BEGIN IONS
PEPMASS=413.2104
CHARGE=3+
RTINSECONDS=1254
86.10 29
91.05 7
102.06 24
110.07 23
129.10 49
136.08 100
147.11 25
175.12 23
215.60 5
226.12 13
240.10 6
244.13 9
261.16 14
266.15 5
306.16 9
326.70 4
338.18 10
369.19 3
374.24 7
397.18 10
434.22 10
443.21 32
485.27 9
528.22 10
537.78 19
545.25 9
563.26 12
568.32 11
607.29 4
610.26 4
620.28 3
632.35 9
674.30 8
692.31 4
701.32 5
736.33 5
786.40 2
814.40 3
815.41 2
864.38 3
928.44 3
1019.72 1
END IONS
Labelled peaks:
mz,ion
147.11,y1 +K
261.16,y2 +N
374.24,y3 +L
537.78,y9^2
607.29,b5
736.33,b6 +E
864.38,b7 +Q
129.10,y1-H2O
244.13,y2-NH3
485.27,y4-NH3
86.10,imm(L/I)
102.06,imm(E)
136.08,imm(Y)
Plausible peptides:
1. YGRETEQLNK: 99%
Modifications: none
Formula: C52H84N16O19
Error: -0.4 ppm
Backbone bonds with an ion: 6 of 9
Source protein: Dedicator of cytokinesis protein 11 (Dock11, A2AF47)
Observed mass: 1236.609 Da
Further peaks fit a co-eluting peptide: QREMEEQMR [z=3] - y1 175.12, y2 306.16, y3 434.22, b4 545.25, y4 563.26, b5 674.30

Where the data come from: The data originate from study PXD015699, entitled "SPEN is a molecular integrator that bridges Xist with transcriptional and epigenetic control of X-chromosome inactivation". Taxon: Mus musculus. Recorded for this sample: material: nuclear extract; extract: GFP-trap immunoprecipitate. For digestion, trypsin was used. Mass spectrometer Q Exactive HF-X, fragmentation HCD.